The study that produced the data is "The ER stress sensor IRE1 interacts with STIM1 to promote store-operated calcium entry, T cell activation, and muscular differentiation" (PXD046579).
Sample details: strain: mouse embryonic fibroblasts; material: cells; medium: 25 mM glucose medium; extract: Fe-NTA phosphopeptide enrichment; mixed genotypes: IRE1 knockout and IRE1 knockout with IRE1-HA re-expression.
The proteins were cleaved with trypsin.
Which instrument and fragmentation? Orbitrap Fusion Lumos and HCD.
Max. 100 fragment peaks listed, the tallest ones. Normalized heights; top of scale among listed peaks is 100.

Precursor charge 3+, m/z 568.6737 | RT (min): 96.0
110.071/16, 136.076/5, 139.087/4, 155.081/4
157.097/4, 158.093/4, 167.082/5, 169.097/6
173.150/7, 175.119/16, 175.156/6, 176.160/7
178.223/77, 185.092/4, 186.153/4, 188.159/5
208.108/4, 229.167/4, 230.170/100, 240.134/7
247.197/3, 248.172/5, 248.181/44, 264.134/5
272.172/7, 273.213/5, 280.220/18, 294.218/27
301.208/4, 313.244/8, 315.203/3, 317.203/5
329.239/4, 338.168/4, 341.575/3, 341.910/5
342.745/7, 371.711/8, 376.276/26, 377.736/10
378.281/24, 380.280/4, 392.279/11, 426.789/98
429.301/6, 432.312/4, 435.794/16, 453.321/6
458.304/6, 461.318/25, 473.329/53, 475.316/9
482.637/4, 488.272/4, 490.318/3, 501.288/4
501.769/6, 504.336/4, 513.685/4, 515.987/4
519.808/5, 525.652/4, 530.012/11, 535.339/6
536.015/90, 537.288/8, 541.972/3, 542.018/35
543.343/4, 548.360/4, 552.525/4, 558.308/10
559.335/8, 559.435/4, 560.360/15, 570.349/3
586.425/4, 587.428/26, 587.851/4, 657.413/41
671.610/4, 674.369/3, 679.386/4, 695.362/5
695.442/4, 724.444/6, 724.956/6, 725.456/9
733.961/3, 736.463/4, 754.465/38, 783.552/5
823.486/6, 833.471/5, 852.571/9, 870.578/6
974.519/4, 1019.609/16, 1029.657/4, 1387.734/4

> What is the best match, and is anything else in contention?
(tmt)-K(tmt)PVS(ph)PPSPK(tmt)
Reliability: secure, 99%

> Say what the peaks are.
| m/z | ion |
|---|---|
| 157.097 | internal PS-28 |
| 167.082 | internal PS-18 |
| 185.092 | internal PS |
| 230.170 | intact tag |
| 272.172 | y3-17^2 |
| 294.218 | b1^2 |
| 342.745 | b2^2 |
| 376.276 | y1 |
| 377.736 | y5^2 |
| 392.279 | b3^2 |
| 426.789 | b4-98^2 |
| 473.329 | y2 |
| 475.316 | b5-98^2 |
| 501.769 | y7-18^2 |
| 536.015 | parent-98^3 |
| 559.435 | a1 |
| 560.360 | y3 |
| 587.428 | b1 |
| 657.413 | y4 |
| 736.463 | y5-18 |
| 754.465 | y5 |
| 783.552 | b3 |
| 823.486 | y6-98 |
| 852.571 | b4-98 |
| 1019.609 | y8-98 |

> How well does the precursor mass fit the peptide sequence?
That is an error of +0.1 ppm, since the calculated m/z is 568.6737.

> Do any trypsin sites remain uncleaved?
Zero.

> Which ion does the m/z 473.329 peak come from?
The identity of the m/z 473.329 peak is y2: the last 2 residues (PK), charge 1+.